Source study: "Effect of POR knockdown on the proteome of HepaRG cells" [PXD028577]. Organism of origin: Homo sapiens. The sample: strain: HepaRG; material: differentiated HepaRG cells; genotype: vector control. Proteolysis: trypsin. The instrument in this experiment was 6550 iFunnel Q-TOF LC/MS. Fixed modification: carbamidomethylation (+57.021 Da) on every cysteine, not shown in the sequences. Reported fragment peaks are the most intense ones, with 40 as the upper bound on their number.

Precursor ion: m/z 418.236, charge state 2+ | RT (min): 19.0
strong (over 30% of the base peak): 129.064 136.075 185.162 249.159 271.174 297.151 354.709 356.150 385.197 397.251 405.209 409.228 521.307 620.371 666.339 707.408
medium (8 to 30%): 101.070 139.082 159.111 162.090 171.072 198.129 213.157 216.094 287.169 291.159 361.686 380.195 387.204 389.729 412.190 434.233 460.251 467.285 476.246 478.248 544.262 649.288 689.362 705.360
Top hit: GASVFQVK
Match probability: 0.99
Also possible: none close
PTMs: none
Formula: C38H62N10O11
Explained intensity: 41%
Bonds covered: 5 of 7
Protein's organism: Homo sapiens
Precursor neutral mass: 834.457 Da
Stretches of unproven order: F5-V7
Identified fragments:
521.307: y4
620.371: y5
707.408: y6
389.729: y7²⁺
129.064: b2
216.094: b3
689.362: b7
297.151: b4-H2O
101.070: a2
409.228: parent-H2O²⁺
405.209: internal ASVF